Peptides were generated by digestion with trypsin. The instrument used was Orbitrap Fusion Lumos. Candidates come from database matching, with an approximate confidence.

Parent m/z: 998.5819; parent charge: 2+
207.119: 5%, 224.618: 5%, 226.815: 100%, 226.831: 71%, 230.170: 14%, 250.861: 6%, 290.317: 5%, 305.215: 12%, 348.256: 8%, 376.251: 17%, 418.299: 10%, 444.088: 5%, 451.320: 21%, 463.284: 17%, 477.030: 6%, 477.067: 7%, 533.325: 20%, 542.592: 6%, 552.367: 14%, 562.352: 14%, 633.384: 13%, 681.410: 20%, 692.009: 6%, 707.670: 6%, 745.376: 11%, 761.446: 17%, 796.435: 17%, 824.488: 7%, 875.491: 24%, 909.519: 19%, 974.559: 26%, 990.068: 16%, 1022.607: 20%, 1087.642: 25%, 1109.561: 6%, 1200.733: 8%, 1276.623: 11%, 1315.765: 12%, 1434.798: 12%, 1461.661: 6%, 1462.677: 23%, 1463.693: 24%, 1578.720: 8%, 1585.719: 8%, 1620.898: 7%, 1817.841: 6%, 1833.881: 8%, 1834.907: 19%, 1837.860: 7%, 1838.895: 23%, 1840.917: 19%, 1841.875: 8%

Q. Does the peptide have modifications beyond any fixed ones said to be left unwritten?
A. Yes, modified as follows: a TMTpro tag on the N-terminus, deamidation on N10 and a TMTpro tag on K13.

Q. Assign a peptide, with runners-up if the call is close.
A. (tmtpro)-ASVAQNVILN(deam)ETK(tmtpro)
Est. probability: 99%
Alternative assignments: none found

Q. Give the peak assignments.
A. 974.559 = b7, 1087.642 = b8, 875.491 = b6, 451.320 = y1, 681.410 = y3, 1022.607 = y6, 909.519 = y5, 376.251 = b1, 761.446 = b5, 463.284 = b2, 796.435 = y4, 990.068 = precursor-NH3++, 552.367 = y2, 562.352 = b3, 633.384 = b4, 1315.765 = b10, 1434.798 = y10, 305.215 = whole tag, 348.256 = a1, 1200.733 = b9, 1620.898 = y12

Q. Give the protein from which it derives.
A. Major outer membrane protein (Bd0427, Q6MQN4), residues 286 to 298.

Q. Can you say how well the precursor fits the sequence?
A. The expected m/z is 998.5822, making the error -0.3 ppm.

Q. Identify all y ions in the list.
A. y1, y2, y3, y4, y5, y6, y10 and y12.